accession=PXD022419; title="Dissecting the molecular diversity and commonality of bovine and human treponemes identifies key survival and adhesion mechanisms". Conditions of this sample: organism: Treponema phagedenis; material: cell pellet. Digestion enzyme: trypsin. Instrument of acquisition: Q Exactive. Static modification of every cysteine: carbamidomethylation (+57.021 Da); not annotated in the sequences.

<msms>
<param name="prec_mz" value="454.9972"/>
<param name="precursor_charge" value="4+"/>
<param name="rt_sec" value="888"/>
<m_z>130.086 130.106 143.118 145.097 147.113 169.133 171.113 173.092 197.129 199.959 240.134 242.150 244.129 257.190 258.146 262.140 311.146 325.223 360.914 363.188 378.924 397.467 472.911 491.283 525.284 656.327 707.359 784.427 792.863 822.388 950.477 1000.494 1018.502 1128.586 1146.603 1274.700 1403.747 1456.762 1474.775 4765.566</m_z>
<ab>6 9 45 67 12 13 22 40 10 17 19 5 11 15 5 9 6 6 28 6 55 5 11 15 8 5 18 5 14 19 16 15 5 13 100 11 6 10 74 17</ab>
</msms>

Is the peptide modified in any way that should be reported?
The answer is no.

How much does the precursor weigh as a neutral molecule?
It is 1815.960 Da, since (m/z − 1.00728) × 4 gives that value.

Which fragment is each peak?
147.11 (y1+), 262.14 (y2+), 363.19 (y3+), 491.28 (y4+), 707.36 (y6+), 822.39 (y7+), 950.48 (y8+), 525.28 (y9++), 1146.60 (y10+), 1274.70 (y11+), 1403.75 (y12+), 1474.78 (y13+), 173.09 (b2+), 244.13 (b3+), 130.09 (y1-NH3+), 1128.59 (y10-H2O+), 1456.76 (y13-H2O+), 145.10 (a2+), 143.12 (int(AV-CO)), 169.13 (int(PV-CO)), 171.11 (int(AV)), 197.13 (int(PV)), 240.13 (int(EK-H2O)), 242.15 (int(AAV)), 258.15 (int(EK)), 325.22 (int(KPV)), 656.33 (int(PVKDTD))

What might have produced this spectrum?
TAAVAEKPVKDTDKTDK - 0.99